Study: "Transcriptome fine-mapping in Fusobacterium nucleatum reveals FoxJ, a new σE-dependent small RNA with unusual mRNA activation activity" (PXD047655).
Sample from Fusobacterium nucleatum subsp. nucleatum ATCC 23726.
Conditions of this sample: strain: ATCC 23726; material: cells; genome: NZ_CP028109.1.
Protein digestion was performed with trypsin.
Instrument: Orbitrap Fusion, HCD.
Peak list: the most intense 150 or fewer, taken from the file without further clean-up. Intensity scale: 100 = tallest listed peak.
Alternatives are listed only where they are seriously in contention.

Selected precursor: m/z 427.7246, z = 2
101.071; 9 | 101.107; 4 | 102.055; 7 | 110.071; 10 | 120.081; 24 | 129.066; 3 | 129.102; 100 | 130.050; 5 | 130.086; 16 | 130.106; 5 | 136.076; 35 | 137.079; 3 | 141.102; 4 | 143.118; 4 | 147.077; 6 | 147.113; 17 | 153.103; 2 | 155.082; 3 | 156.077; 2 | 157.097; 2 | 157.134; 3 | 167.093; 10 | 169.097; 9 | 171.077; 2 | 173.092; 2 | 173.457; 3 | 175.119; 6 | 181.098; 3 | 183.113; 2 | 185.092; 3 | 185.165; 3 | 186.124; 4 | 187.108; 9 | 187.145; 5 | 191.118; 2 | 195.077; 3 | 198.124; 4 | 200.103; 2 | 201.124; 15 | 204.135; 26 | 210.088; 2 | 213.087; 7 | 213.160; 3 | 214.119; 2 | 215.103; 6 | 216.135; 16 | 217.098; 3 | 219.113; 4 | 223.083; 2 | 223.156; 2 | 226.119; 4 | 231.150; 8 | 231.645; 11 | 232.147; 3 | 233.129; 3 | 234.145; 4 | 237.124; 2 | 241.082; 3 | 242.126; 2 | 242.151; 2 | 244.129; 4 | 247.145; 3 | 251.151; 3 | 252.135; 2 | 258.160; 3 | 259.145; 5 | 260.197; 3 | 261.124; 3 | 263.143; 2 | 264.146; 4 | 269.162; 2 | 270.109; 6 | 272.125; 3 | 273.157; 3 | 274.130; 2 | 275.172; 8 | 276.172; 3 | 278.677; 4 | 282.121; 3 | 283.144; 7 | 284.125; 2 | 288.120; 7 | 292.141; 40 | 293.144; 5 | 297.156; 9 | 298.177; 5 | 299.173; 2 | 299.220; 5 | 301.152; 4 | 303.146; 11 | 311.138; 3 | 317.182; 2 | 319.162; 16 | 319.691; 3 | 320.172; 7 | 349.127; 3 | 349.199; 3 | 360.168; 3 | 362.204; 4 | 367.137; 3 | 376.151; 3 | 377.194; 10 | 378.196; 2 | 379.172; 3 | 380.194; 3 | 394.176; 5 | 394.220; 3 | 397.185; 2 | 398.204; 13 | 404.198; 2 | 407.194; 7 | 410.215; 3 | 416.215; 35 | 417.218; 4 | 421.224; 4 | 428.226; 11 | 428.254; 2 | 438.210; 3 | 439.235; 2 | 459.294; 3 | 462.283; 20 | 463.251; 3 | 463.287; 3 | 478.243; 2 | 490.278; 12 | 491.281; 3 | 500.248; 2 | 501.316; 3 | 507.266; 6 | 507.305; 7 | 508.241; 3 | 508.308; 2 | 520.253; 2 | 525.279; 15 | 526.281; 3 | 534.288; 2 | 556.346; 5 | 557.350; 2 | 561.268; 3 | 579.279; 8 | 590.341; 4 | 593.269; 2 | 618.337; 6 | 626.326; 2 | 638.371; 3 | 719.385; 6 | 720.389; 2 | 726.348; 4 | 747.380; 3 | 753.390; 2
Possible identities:
1) KFYPN[+0.9840]GK	firm
Mods: deamidation on N5
Chemical formula: C41H59N9O11
Theoretical neutral mass: 853.4334 Da
Precursor mass error: +1.5 ppm
Explained intensity: 37%
Cleavages seen: 6 of 6
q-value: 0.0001
Source protein: MORN repeat protein (HMPREF0397_1486, D5RE51)
Residues the ladder does not order: none
Fragment assignments: y1 147.113 | y2 204.135 | y3 319.162 | y4 416.215 | y5 579.279 | y6 726.348 | b3 439.235 | y1-H2O 129.102 | y1-NH3 130.086 | y2-H2O 186.124 | y2-NH3 187.108 | y3-H2O 301.152 | y4-H2O 398.204 | b2-H2O 258.160 | b2-NH3 259.145 | b3-H2O 421.224 | a1 101.107 | internal PN[+0.9840]G 270.109 | internal YPN[+0.9840] 376.151 | imm F 120.081 | imm Y 136.076 | y1-H2O isotope 130.106 | imm Y isotope 137.079 | y4 isotope 417.218